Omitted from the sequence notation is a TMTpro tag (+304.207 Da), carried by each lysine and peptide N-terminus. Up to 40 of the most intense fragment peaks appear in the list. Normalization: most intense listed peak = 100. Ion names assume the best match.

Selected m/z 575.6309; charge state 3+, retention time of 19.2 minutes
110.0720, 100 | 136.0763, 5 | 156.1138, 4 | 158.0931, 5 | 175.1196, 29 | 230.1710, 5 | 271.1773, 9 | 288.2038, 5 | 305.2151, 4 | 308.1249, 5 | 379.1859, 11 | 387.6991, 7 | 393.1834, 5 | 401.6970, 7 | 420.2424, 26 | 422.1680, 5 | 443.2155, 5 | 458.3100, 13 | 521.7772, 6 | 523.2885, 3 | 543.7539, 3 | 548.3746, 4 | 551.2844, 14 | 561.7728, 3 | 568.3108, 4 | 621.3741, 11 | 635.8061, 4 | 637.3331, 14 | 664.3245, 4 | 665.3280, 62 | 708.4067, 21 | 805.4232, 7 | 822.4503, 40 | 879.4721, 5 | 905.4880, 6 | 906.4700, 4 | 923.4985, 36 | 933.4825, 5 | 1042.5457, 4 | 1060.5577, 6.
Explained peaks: [(175.1196, "y1+"), (288.2038, "y2+"), (458.3100, "y4+"), (621.3741, "y5+"), (708.4067, "y6+"), (822.4503, "y7+"), (923.4985, "y8+"), (1060.5577, "y9+"), (420.2424, "b1+"), (551.2844, "b2+"), (665.3280, "b3+"), (401.6970, "b4++"), (158.0931, "y1-NH3+"), (271.1773, "y2-NH3+"), (805.4232, "y7-NH3+"), (905.4880, "y8-H2O+"), (906.4700, "y8-NH3+"), (1042.5457, "y9-H2O+"), (521.7772, "y9-H2O++"), (393.1834, "b4-NH3++"), (443.2155, "b5-H2O++"), (543.7539, "b7-H2O++"), (523.2885, "a2+"), (637.3331, "a3+"), (308.1249, "internal SYG"), (422.1680, "internal NSYG"), (110.0720, "imm(H)"), (136.0763, "imm(Y)"), (305.2151, "whole tag")]
Peptide matches:
- DMNHTNSYGIIR	0.99
PTMs: only the fixed ones | Elemental formula: C67[13C]7H118N20[15N]2O23S | Theoretical neutral mass: 1723.8636 Da | Precursor mass error: +4.2 ppm | Bond coverage: 10 of 11 | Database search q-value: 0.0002 | Source protein: Pre-mRNA-processing-splicing factor 8 (Prpf8, Q99PV0) | Order taken from the database: G9-I10

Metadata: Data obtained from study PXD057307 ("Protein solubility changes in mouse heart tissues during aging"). The sample was obtained from Mus musculus. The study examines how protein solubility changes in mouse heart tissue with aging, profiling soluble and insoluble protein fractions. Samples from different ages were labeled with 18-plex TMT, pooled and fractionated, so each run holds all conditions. Tissue fractions run on short SDS gels, in-gel trypsin digestion, 18-plex TMT labeling, pooled, basic pH reverse phase fractionation, nano C18 90 min gradient, Q Exactive HF data-dependent acquisition with HCD. Sample conditions: material: heart tissue; fraction: 31. The proteins were cleaved with trypsin. Peptides were fragmented with HCD and the spectra were recorded on Q Exactive HF.